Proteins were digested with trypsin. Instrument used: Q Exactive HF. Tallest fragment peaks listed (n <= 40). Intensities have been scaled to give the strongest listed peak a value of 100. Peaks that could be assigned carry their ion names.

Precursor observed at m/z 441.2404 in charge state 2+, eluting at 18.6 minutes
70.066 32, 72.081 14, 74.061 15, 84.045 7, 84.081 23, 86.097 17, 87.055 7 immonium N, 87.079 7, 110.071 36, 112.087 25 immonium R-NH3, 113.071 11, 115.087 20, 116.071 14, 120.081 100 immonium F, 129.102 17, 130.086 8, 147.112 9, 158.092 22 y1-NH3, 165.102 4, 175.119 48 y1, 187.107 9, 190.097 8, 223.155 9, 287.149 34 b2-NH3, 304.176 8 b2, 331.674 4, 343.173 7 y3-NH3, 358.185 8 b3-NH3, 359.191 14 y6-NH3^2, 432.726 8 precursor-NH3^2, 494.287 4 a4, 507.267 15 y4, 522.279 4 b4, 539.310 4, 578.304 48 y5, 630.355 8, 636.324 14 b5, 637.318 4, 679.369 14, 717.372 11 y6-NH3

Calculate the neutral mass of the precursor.
Applying (m/z − 1.00728) × 2 yields 880.466 Da.

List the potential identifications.
FRAFNAR
ID confidence: very strong, 99%
Close rivals: -